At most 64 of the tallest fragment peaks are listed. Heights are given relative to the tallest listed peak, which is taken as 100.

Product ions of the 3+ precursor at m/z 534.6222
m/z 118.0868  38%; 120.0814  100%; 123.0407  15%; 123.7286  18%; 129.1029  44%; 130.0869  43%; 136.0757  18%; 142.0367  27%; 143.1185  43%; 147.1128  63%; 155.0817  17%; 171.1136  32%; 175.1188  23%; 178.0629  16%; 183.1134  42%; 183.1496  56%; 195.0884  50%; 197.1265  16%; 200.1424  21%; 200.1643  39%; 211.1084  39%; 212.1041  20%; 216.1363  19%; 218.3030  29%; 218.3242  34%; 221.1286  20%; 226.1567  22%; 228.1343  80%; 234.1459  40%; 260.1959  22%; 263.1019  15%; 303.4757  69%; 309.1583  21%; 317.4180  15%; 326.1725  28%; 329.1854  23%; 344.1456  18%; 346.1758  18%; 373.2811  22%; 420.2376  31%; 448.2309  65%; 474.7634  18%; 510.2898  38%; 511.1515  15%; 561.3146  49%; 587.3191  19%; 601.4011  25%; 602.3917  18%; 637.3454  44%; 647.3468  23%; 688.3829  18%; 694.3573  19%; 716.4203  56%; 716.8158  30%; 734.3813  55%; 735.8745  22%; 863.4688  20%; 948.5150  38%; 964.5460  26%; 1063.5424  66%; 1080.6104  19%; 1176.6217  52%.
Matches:
- LNTPLDTLSHYLSK [confident]
PTMs: none; Molecular formula: C72H116N18O23; Mass error: -0.8 ppm; Cleavages seen: 10 of 13; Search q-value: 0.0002; Observed mass: 1600.845 Da; Order not shown by the fragments: L1-N2, T7-L8, Y11-L12
Fragment ions:
228.1343,b2
1063.5424,y9
147.1128,y1
734.3813,y6
1176.6217,y10
129.1029,y1-H2O
637.3454,y11²⁺
130.0869,y1-NH3
234.1459,y2
211.1084,b2-NH3
948.5150,y8
510.2898,y4
326.1725,internal-PLD
647.3468,y5
329.1854,b3
735.8745,y13-H2O²⁺
200.1424,a2
216.1363,y2-H2O
136.0757,immonium Y
474.7634,y8²⁺
Probable second peptide in the scan: GHPGVIPPNSTLTFDVELLK, 4+, precursor 534.29. Ions: b2 195.0884, y2 260.1959, y3 373.2811, b5 448.2309, b6 561.3146, y6 716.4203

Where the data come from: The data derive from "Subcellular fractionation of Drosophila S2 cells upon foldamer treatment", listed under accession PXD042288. Taxonomy: Drosophila melanogaster. Conditions of this sample: material: cultured cells; medium: Schneider's Drosophila medium; time: 48 h. The sample was digested using trypsin. Fragment spectra were generated by HCD and measured on Q Exactive HF.